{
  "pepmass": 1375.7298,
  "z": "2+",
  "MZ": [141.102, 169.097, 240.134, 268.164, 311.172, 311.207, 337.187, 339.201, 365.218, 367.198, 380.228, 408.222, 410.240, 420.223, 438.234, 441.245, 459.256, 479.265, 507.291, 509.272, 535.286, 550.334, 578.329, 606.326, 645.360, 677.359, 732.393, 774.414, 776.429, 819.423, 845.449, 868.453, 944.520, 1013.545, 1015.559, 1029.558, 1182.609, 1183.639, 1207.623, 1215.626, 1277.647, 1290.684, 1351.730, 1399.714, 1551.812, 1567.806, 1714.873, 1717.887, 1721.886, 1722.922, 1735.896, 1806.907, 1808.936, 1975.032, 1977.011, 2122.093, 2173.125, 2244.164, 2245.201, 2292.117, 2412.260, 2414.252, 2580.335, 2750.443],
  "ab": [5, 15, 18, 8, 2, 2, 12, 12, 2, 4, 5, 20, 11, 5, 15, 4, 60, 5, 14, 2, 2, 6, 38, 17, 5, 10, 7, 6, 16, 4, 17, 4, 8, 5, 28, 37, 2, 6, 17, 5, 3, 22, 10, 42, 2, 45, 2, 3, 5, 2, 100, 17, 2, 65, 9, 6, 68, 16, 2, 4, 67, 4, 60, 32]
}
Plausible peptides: {"VAPAPAAPTPAAPAPAPSWPLSSSVPSQK": "high"}
Modified residues: none | Formula: C126H196N32O37 | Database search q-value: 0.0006 | Protein match: Cellular tumor antigen p53 (TP53, P04637) | Species: Homo sapiens | Observed mass: 2749.445 Da
Ions assigned: 1735.896 is y17; 2173.125 is y22; 2412.260 is y25; 1975.032 is y20; 459.256 is y4; 2580.335 is y27; 1567.806 is y15; 1399.714 is y13; 578.329 is b7; 1029.558 is y10; 2750.443 is parent; 1015.559 is b12; 1290.684 is y27^2; 408.222 is PAPAA internal; 240.134 is APA internal; 1806.907 is y18; 776.429 is b9; 2244.164 is y23; 438.234 is PAAPT internal; 169.097 is AP internal; 507.291 is b6; 337.187 is APAP internal; 339.201 is b4; 1351.730 is b16; 944.520 is b11; 268.164 is b3; 732.393 is y7; 1183.639 is b14; 550.334 is a7; 141.102 is AP-CO internal; 1215.626 is y11; 645.360 is y6; 1721.886 is b19; 819.423 is y8; 441.245 is y4-H2O; 367.198 is APTP internal; 868.453 is y17^2; 1717.887 is y17-H2O; 311.207 is a4; 535.286 is PAAPTP internal; 311.172 is APAA internal

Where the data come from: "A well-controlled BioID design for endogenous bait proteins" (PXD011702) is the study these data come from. Sampled organism(s): Homo sapiens. Conditions of this sample: strain: HCT116; material: cells; treatment: doxorubicin and biotin; dose: doxorubicin 1 µM; biotin 50 µM; time: 24 h; medium: McCoy's 5A with dialyzed FBS; extract: streptavidin enrichment of biotinylated proteins. Proteolytic enzyme: trypsin. Spectrometer: Q Exactive. Multiply charged fragments may be listed at their singly charged m/z, since the data were charge-deconvoluted.